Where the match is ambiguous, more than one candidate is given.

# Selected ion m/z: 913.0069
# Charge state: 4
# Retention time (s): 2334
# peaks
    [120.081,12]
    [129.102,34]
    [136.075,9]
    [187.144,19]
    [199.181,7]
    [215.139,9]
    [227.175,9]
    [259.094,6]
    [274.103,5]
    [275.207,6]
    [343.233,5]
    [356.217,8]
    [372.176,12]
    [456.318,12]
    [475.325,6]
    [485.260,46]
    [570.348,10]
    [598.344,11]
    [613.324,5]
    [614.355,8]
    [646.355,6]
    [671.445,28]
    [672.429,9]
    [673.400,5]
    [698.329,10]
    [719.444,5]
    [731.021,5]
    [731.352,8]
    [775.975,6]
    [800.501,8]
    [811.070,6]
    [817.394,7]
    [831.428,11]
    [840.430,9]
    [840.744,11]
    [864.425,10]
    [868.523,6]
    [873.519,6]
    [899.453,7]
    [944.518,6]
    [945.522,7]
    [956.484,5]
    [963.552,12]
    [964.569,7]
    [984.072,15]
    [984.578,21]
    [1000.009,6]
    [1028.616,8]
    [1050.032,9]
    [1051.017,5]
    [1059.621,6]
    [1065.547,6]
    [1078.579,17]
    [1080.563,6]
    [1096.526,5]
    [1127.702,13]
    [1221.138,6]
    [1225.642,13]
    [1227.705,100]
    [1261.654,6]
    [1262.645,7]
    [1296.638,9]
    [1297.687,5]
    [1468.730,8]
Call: TIKITISKELPVNLTTVDLTGDAFDYEPVTVKK (confidence 0.99)
Formula: C166H274N38O53
Monoisotopic mass: 3647.9913 Da
Bond coverage: 15 of 32
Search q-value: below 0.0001
Protein: DUF1573 domain-containing protein (Amuc_0191, B2UM86)
Species: Akkermansia muciniphila
Observed mass: 3647.998 Da
Order taken from the database: T1-I2, T5-L10, P11-N13, T15-V17, L19-T20, G21-A23, Y26-E27, P28-V29, T30-V31
What each peak is:
| m/z | ion |
|---|---|
| 129.10 | y1-H2O |
| 671.45 | y6 |
| 984.58 | b18²⁺ iso1 |
| 187.14 | a2 |
| 1078.58 | y9 |
| 984.07 | b18²⁺ |
| 1127.70 | b10 |
| 1225.64 | y10 |
| 120.08 | imm. F |
| 963.55 | y8 |
| 456.32 | b4 |
| 136.08 | imm. Y |
| 1050.03 | y19²⁺ |
| 215.14 | b2 |
| 1468.73 | y13 |
| 899.45 | y16²⁺ |
| 275.21 | y2 |
| 868.52 | b16-NH3²⁺ |
| 1261.65 | y23²⁺ |
| 475.33 | y4 |
| 775.98 | b14²⁺ |
| 613.32 | y10²⁺ |
| 719.44 | b13²⁺ |
| 343.23 | b3 |
| 274.10 | int TGD |

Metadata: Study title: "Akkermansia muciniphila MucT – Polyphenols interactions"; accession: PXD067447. Sample from Akkermansia muciniphila ATCC BAA-835. Cell pellets lysed by sonication in Tris buffer, proteins reduced, alkylated and trypsin digested; peptides analysed by nanoLC-MS/MS on an nLC1000 with an Orbitrap Exploris 480. Sample conditions: strain: MucT (ATCC BAA-835); material: cells; medium: basal medium; treatment: vehicle control; time: 12 h. Proteolysis: trypsin. Fragmentation by HCD; spectra measured on Orbitrap Exploris 480.